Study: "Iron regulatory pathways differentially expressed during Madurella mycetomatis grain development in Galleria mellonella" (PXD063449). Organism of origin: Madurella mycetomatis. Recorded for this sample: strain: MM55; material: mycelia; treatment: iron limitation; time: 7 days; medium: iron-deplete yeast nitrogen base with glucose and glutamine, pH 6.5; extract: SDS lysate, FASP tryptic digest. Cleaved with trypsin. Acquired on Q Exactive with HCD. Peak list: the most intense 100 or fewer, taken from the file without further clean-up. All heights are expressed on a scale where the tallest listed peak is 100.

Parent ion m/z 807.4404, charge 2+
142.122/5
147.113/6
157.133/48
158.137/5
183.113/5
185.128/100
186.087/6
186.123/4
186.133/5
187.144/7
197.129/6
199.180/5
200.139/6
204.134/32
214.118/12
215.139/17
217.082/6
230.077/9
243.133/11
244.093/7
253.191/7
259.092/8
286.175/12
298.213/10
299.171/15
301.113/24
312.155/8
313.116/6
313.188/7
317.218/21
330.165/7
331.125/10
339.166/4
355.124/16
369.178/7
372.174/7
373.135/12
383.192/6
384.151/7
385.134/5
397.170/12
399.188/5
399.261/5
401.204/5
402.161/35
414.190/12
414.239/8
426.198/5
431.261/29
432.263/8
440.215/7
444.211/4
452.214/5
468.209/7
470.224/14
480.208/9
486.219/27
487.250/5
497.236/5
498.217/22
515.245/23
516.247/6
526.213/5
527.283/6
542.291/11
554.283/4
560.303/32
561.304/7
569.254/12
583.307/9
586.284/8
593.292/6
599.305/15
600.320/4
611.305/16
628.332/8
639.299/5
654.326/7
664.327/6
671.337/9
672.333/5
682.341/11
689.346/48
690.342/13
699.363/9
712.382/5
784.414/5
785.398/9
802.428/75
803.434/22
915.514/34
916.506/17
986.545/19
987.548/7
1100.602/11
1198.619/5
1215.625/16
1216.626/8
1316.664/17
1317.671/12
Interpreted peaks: 147.113 = y1+ +K, 204.134 = y2+ +G, 317.218 = y3+ +L, 431.261 = y4+ +N, 560.303 = y5+ +E, 689.346 = y6+ +E, 802.428 = y7+ +I, 915.514 = y8+ +I, 986.545 = y9+ +A, 1100.602 = y10+ +N, 1215.625 = y11+ +D, 1316.664 = y12+ +T, 185.128 = b2+ +IA, 298.213 = b3+ +L, 399.261 = b4+ +T, 628.332 = b6+ +DN, 699.363 = b7+ +A, 186.123 = y2-H2O+, 414.239 = y4-NH3+, 542.291 = y5-H2O+, 671.337 = y6-H2O+, 784.414 = y7-H2O+, 785.398 = y7-NH3+, 599.305 = y11-H2O++, 611.305 = b6-NH3+, 682.341 = b7-NH3+, 157.133 = a2+, 186.087 = int. NA, 187.144 = int. LT-CO, 197.129 = int. LT-H2O, 215.139 = int. LT, 217.082 = int. TD, 230.077 = int. DN, 243.133 = int. IE, 244.093 = int. EN, 259.092 = int. EE, 286.175 = int. ALT, 299.171 = int. NAI, 301.113 = int. DNA, 312.155 = int. LTD-H2O, 313.116 = int. TDN-H2O, 330.165 = int. LTD, 331.125 = int. TDN, 355.124 = int. EEN-H2O, 372.174 = int. IEE, 373.135 = int. EEN, 401.204 = int. ALTD, 402.161 = int. TDNA, 444.211 = int. LTDN, 486.219 = int. IEEN, 158.137 = a2+ isotope, 186.133 = b2+ isotope, 432.263 = y4+ isotope, 561.304 = y5+ isotope, 803.434 = y7+ isotope, 987.548 = y9+ isotope, 1216.626 = y11+ isotope, 1317.671 = y12+ isotope
Match: IALTDNAIIEENLGK
Match probability: 0.99
Alternatives: nothing close
Modified residues: none; Elemental formula: C70H120N18O25; Matched intensity: 74%; Backbone bonds with an ion: 13 of 14; Species: Madurella mycetomatis; Precursor neutral mass: 1612.866 Da